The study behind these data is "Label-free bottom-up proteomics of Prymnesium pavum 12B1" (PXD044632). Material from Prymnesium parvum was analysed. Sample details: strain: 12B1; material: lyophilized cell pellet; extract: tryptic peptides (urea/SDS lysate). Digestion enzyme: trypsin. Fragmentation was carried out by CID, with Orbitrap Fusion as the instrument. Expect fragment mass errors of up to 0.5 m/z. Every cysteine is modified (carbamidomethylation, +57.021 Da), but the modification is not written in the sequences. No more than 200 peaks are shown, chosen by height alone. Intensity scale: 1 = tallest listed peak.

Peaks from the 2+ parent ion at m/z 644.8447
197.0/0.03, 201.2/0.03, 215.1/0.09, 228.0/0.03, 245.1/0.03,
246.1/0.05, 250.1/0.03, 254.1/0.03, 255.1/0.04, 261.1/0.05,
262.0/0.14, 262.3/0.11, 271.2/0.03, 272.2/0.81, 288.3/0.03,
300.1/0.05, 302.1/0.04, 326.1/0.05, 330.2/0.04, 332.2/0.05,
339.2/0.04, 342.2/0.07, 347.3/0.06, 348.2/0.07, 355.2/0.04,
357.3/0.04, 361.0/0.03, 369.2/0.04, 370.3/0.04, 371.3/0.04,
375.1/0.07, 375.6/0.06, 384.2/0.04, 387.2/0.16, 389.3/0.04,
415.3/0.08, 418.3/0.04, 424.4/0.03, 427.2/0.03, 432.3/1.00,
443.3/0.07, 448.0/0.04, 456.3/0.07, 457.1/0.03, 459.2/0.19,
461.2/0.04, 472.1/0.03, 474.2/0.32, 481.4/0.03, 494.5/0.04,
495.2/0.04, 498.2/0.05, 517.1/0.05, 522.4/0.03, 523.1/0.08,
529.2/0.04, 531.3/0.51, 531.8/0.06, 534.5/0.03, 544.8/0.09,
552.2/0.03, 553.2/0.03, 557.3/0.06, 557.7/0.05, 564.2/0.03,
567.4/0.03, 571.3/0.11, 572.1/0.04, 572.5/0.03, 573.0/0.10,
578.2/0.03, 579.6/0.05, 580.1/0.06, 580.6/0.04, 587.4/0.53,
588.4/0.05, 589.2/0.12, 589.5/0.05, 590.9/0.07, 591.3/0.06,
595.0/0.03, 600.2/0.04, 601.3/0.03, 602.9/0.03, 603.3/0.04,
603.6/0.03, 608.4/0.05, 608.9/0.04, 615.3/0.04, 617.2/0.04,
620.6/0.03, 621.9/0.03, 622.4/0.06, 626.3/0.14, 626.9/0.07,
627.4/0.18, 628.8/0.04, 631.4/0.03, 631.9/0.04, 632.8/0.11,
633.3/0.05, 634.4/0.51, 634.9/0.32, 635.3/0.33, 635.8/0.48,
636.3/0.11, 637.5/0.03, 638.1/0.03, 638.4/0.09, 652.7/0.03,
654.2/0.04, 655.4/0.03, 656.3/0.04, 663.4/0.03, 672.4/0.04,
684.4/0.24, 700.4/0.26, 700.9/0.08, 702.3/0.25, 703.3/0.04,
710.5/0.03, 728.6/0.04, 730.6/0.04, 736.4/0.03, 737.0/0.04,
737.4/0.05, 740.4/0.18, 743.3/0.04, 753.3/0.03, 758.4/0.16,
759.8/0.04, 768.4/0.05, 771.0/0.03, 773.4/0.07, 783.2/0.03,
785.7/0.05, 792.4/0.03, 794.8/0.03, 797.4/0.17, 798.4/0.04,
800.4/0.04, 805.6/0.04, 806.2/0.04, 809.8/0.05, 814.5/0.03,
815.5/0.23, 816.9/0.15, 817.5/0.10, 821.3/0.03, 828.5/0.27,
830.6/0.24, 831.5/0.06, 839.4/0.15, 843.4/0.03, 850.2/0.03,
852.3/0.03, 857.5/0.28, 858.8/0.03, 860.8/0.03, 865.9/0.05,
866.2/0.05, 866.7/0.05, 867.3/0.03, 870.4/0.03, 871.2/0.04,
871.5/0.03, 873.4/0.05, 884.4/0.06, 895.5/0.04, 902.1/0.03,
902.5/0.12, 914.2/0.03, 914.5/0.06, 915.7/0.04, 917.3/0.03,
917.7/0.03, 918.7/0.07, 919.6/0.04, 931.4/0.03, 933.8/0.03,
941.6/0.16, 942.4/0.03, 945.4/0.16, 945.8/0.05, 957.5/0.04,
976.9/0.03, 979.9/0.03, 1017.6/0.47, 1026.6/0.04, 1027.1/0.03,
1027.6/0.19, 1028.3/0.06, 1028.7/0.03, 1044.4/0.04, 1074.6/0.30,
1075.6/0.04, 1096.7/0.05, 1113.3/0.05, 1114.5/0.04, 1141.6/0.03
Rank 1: EAFLQILSDPR (prob. 99%)
Chemical formula: C58H93N15O18
Monoisotopic mass: 1287.6823 Da
Error: -5.8 ppm
Residues the ladder does not order: E1-A2, P10-R11
Peak identities:
201.2 → b2
272.2 → y2
330.2 → b3-H2O
348.2 → b3
387.2 → y3
443.3 → b4-H2O
461.2 → b4
474.2 → y4
544.8 → y9++
571.3 → b5-H2O
587.4 → y5
588.4 → y5 13C
589.2 → b5
635.8 → prec-H2O++
684.4 → b6-H2O
700.4 → y6
702.3 → b6
703.3 → b6 13C
797.4 → b7-H2O
815.5 → b7
828.5 → y7
902.5 → b8
941.6 → y8
942.4 → y8 13C
1017.6 → b9
1141.6 → y10-H2O